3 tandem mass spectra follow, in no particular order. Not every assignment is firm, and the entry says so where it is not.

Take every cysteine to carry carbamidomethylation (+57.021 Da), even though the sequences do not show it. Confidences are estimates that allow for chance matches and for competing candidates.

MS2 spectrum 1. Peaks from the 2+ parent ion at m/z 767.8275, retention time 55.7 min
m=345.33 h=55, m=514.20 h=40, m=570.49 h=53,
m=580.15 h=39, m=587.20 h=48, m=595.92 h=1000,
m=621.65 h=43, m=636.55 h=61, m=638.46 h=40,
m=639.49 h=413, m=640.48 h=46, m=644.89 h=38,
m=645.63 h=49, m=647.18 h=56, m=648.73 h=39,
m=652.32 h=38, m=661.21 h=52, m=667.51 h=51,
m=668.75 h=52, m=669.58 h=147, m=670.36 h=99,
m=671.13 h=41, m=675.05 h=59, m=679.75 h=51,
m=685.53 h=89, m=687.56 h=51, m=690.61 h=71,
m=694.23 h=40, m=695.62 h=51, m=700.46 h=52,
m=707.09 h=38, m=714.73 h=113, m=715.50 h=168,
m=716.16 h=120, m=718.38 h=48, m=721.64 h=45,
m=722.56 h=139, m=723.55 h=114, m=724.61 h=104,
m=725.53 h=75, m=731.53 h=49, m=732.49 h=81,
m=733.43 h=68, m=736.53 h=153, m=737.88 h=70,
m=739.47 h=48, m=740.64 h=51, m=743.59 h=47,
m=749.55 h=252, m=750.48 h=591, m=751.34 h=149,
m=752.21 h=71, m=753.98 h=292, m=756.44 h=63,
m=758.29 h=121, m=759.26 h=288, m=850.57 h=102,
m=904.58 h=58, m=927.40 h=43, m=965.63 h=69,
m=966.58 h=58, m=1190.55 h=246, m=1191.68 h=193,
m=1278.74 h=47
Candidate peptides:
- SGLSPQDQEECER, firm
Monoisotopic mass: 1533.6366 Da | Explained intensity: 40% | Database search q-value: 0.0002 | From protein: Galactose-3-O-sulfotransferase 4 (GAL3ST4, Q96RP7) | Position in protein: 441-453
Ions assigned: {"y5": 722.56, "y6": 850.57, "y7": 965.63, "y9": 1190.55, "y9++": 595.92, "y10++": 639.49, "b4": 345.33, "b6": 570.49, "b7": 685.53, "y12-H2O++": 715.50, "b7-H2O": 667.51, "p-H2O++": 759.26, "y9 iso1": 1191.68}

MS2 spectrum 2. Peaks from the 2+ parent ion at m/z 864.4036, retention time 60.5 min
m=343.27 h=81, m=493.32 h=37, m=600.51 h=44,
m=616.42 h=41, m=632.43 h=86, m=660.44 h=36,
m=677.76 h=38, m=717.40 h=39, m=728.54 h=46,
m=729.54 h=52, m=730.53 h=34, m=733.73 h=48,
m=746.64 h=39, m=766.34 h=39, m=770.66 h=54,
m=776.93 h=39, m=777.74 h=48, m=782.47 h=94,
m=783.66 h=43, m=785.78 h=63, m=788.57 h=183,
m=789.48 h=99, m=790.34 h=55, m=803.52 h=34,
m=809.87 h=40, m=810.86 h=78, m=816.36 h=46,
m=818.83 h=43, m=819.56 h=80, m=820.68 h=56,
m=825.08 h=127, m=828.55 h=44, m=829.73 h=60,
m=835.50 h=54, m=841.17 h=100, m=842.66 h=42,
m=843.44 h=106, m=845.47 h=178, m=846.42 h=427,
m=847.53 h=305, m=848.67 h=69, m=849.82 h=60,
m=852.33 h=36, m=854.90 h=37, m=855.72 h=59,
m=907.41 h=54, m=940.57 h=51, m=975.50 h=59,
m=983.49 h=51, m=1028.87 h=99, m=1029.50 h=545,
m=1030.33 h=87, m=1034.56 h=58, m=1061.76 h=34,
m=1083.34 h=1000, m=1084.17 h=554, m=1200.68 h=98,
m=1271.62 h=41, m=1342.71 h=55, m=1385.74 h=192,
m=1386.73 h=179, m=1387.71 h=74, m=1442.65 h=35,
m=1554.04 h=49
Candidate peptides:
- SAPLAAGCPDRCEPAR, firm
Monoisotopic mass: 1726.7879 Da | Explained intensity: 19% | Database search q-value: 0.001 | From protein: Serine protease HTRA1 (HTRA1, Q92743) | Position in protein: 30-45
Ions assigned: {"y3": 343.27, "y5": 632.43, "y6": 788.57, "b8": 728.54, "b10": 940.57, "b13": 1385.74, "y8-NH3": 983.49, "y10-NH3": 1200.68, "y11-NH3": 1271.62, "y12-NH3": 1342.71, "b6-H2O": 493.32, "p-H2O++": 855.72, "y6 iso1": 789.48, "b13 iso1": 1386.73}

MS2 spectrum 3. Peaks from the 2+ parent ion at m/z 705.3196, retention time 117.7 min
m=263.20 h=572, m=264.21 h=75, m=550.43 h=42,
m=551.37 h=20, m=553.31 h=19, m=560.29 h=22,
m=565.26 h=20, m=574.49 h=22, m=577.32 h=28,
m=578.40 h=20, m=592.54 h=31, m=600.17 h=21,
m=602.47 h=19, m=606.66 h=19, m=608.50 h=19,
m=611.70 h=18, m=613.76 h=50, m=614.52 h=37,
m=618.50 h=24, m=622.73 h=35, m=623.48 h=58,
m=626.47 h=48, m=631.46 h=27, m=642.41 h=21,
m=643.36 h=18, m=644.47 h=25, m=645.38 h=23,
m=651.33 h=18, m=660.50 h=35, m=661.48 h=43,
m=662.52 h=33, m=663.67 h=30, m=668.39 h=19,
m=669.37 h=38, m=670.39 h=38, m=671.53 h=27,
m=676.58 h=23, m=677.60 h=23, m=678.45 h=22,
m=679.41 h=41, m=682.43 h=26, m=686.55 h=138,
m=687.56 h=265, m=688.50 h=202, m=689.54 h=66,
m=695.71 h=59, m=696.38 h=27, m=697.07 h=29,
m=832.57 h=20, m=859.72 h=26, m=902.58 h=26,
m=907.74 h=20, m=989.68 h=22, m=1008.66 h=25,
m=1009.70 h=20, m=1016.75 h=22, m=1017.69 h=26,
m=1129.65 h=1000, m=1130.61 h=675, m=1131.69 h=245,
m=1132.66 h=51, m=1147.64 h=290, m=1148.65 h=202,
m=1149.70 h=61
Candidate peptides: no peptide assigned

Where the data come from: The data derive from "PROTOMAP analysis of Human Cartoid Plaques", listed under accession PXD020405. Organism of origin: Homo sapiens. The study compares the proteome of ruptured (ulcerated) regions of human carotid atherosclerotic plaques with stable plaque tissue from the same specimens, using the PROTOMAP approach. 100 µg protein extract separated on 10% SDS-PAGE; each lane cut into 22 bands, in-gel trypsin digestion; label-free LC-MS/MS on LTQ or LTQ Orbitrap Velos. The sample: material: carotid atherosclerotic plaque tissue; clinical group: carotid atherosclerosis; method: SDS-PAGE in-gel tryptic digest, label-free LC-MS/MS; fraction: gel band 10. Digestion was done with trypsin. Fragmentation was done with CID. Expect fragment mass errors of up to 0.5 m/z.